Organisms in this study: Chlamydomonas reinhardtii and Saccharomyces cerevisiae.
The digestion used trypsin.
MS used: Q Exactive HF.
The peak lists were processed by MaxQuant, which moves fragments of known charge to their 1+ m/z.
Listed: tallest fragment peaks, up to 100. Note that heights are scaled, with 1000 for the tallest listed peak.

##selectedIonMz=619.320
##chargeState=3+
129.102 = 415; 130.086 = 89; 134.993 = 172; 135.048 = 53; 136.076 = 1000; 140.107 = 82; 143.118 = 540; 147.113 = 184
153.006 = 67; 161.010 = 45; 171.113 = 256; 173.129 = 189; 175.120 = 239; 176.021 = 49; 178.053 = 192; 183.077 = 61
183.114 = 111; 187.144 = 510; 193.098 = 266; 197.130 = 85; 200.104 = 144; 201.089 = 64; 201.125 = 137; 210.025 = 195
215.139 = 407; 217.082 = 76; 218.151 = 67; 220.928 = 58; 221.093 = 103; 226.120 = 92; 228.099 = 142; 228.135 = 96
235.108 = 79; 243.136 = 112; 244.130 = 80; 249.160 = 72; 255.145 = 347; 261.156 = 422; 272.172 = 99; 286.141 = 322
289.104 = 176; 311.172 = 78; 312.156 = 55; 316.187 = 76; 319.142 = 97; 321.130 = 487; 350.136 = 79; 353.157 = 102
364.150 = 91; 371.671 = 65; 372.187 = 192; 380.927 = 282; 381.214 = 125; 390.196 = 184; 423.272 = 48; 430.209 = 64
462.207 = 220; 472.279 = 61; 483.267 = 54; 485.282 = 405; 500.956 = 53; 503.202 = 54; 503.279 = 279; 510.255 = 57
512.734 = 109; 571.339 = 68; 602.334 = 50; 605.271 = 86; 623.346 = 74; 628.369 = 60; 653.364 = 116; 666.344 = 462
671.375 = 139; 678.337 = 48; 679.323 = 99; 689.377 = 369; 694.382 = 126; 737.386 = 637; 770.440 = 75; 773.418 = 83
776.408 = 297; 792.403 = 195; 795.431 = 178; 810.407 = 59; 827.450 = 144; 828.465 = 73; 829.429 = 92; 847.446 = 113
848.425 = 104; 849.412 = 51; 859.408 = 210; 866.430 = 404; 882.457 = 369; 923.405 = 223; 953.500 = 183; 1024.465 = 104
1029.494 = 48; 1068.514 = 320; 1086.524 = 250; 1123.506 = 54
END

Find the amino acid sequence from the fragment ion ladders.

The neutral mass of the precursor (m/z 619.320, 3+) is 1854.938 Da.

y series | from C-terminus | start H2O + H+ (19.018):
y1 147.113: +128.095 = K
y2 261.156: +114.043 = N
y3 390.196: +129.040 = E
y4 503.279: +113.083 = L/I
y5 666.344: +163.065 = Y
y6 737.386: +71.042 = A
y7 866.430: +129.044 = E
y8 1029.494: +163.064 = Y
y9 1086.524: +57.030 = G
Gap between the last y ion and the whole peptide (MH+): 769.42 = a stretch of undetermined residues

Reading from the N-terminal end, the b series starts at a proton (1.007):
b2 200.104: +199.097 = a gap that fits A + Q (order open)
b? 671.375: +471.271 = a stretch of undetermined residues
b? 770.440: +99.065 = V
b? 827.450: +57.010 = G

The steps fix [199.097 Da][471.271 Da]VGYEAYLENK, where a mass stands for residues that they leave open. Each L may be isoleucine.

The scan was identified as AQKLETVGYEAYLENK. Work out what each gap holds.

AQ weighs 199.096, for the gap of 199.097.
KLET weighs 471.269, for the gap of 471.271.
The peptide's calculated mass is 1854.936 Da.

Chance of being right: 99%
Peak identities: 147.113 = y1, 261.156 = y2, 390.196 = y3, 503.279 = y4, 666.344 = y5, 737.386 = y6, 866.430 = y7, 1029.494 = y8, 1086.524 = y9, 510.255 = y13³⁺, 200.104 = b2, 671.375 = b6, 770.440 = b7, 827.450 = b8, 129.102 = y1-H2O, 130.086 = y1-NH3, 244.130 = y2-NH3, 372.187 = y3-H2O, 243.136 = y4-H2O²⁺, 848.425 = y7-H2O, 849.412 = y7-NH3, 1068.514 = y9-H2O, 183.077 = b2-NH3, 311.172 = b3-NH3, 423.272 = b4-H2O, 653.364 = b6-H2O, 350.136 = int. GYE, 364.150 = int. YEA, 472.279 = int. KLET, 136.076 = imm(Y)